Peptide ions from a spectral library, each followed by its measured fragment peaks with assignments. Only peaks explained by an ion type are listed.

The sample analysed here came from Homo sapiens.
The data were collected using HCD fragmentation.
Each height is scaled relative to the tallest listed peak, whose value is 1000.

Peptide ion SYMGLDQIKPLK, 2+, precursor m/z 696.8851
1. 129.10   241 [y1-H2O]
2. 130.09   132 [y1-NH3]
3. 136.08   339 [imm Y]
4. 143.12   38 [GL-CO internal]
5. 147.11   227 [y1]
6. 171.11   42 [GL internal]
7. 183.15   94 [PL-CO internal]
8. 189.07   28 [MG internal]
9. 211.15   31 [PL internal]
10. 223.11   1000 [a2]
11. 226.16   20 [KP internal]
12. 242.15   19 [QI internal]
13. 242.19   18 [y2-H2O]
14. 244.09   182 [DQ internal]
15. 251.10   446 [b2]
16. 260.20   46 [y2]
17. 302.15   31 [MGL internal]
18. 339.24   48 [y3-H2O]
19. 357.18   126 [LDQ internal]
20. 357.25   483 [y3]
21. 414.20   50 [GLDQ internal]
22. 417.18   94 [MGLD internal]
23. 421.16   37 [b4-H2O]
24. 439.16   68 [b4]
25. 467.34   39 [y4-H2O]
26. 485.35   166 [y4]
27. 506.31   38 [y9++]
28. 534.24   34 [b5-H2O]
29. 571.84   92 [y10++]
30. 598.43   86 [y5]
31. 709.46   90 [y6-NH3]
32. 841.52   266 [y7]
33. 890.41   30 [b8-H2O]
34. 954.61   42 [y8]
35. 1011.63   340 [y9]
36. 1142.66   171 [y10]
ID confidence: 0.99

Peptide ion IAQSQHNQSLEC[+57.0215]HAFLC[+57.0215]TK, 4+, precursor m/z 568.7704
1. 101.07   193 [imm Q]
2. 102.06   166 [imm E]
3. 110.07   1000 [imm H]
4. 120.08   352 [imm F]
5. 129.10   785 [y1-H2O]
6. 130.09   196 [y1-NH3]
7. 133.04   213 [imm C(cam)]
8. 147.11   311 [y1]
9. 157.13   266 [a2]
10. 185.13   136 [b2]
11. 248.16   100 [y2]
12. 313.19   100 [b3]
13. 408.19   101 [y3]
14. 438.72   73 [y7++]
15. 511.25   215 [b5-NH3]
16. 518.74   90 [y8++]
17. 521.28   92 [y4]
18. 528.28   68 [b5]
19. 653.97   94 [y16+++]
20. 668.34   119 [y5]
21. 720.33   113 [y18+++]
22. 720.67   189 [y18+++ 13C]
23. 739.39   160 [y6]
24. 804.36   105 [y13++]
25. 872.90   84 [y14++]
26. 1036.47   54 [y8]
ID confidence: 0.99

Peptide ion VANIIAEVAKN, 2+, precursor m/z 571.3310
1. 133.06   87 [y1]
2. 143.12   358 [a2]
3. 171.11   505 [b2]
4. 261.15   305 [y2]
5. 285.15   991 [b3]
6. 299.17   93 [ANI internal]
7. 299.21   63 [VAK internal]
8. 300.15   195 [AEV internal]
9. 314.17   152 [IAE internal]
10. 332.19   163 [y3]
11. 370.24   421 [a4]
12. 371.19   120 [AEVA internal]
13. 398.24   278 [b4]
14. 428.25   78 [EVAK internal]
15. 431.26   128 [y4]
16. 560.30   148 [y5]
17. 631.34   654 [y6]
18. 727.40   67 [y7-NH3]
19. 744.42   1000 [y7]
20. 857.50   185 [y8]
21. 954.52   101 [y9-NH3]
22. 971.54   361 [y9]
23. 1042.58   284 [y10]
ID confidence: 0.99